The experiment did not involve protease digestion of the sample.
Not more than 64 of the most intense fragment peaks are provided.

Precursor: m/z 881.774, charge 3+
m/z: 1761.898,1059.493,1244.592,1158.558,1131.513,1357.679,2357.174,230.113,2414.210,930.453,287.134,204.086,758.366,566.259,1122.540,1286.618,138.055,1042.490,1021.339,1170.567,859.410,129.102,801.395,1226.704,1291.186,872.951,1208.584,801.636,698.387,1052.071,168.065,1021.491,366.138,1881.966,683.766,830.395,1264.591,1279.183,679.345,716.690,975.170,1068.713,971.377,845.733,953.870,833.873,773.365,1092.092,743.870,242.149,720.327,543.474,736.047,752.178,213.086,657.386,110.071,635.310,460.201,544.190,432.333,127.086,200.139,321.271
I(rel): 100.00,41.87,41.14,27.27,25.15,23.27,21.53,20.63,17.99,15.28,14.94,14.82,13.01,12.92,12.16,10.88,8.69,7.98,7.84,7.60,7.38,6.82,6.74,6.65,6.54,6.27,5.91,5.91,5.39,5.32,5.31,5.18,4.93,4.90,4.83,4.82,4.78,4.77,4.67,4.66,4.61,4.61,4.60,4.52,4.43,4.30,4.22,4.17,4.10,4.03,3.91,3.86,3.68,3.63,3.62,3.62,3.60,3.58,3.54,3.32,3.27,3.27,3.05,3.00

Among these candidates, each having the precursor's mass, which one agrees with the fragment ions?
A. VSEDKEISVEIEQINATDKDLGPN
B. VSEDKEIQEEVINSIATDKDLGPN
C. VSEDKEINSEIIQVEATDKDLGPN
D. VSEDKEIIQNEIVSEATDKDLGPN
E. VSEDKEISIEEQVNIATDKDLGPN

Candidate C, VSEDKEINSEIIQVEATDKDLGPN.

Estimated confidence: 0.99
Labelled peaks:
1059.493: y10
1244.592: b11
1158.558: y11
1131.513: b10
1357.679: b12
2357.174: b21
230.113: y2
2414.210: b22
930.453: y9
287.134: y3
758.366: y7
566.259: b10(2+)
1122.540: b20(2+)
1286.618: y12
1170.567: b21-NH3(2+)
859.410: y8
801.395: b7
679.345: b12(2+)
242.149: internal IQ
213.086: y2-NH3
460.201: internal SEDK